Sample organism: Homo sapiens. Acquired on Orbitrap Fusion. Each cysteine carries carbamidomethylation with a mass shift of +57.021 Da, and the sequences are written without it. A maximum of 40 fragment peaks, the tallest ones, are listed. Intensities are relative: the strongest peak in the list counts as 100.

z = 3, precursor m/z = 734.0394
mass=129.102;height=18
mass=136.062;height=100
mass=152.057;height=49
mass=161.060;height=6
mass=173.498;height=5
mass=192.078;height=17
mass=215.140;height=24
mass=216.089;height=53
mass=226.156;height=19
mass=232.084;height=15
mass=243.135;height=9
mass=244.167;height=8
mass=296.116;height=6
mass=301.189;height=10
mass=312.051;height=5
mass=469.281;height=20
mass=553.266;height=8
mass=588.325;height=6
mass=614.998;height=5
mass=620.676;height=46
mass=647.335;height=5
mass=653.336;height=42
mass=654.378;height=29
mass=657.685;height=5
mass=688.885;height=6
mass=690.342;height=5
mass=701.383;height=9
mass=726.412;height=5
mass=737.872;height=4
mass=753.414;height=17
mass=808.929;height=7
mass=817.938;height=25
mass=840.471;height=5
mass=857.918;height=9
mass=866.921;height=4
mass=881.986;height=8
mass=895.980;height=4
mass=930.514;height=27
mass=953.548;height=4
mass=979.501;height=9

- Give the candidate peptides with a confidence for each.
  LEPKEES(ph)PTRINGSIPAGPK, probability 0.98

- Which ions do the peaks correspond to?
  y2+ = 244.17, y3+ = 301.19, y5+ = 469.28, y8+ = 726.41, y9+ = 840.47, y10+ = 953.55, y13++ = 654.38, y16++ = 866.92, y18++ = 979.50, y18+++ = 653.34, b2+ = 243.14, y1-H2O+ = 129.10, y2-H2O+ = 226.16, y15-H3PO4++ = 753.41, y16-H3PO4++ = 817.94, y17-H3PO4++ = 881.99, y18-H3PO4++ = 930.51, b15-NH3++ = 857.92, a2+ = 215.14, precursor-H3PO4+++ = 701.38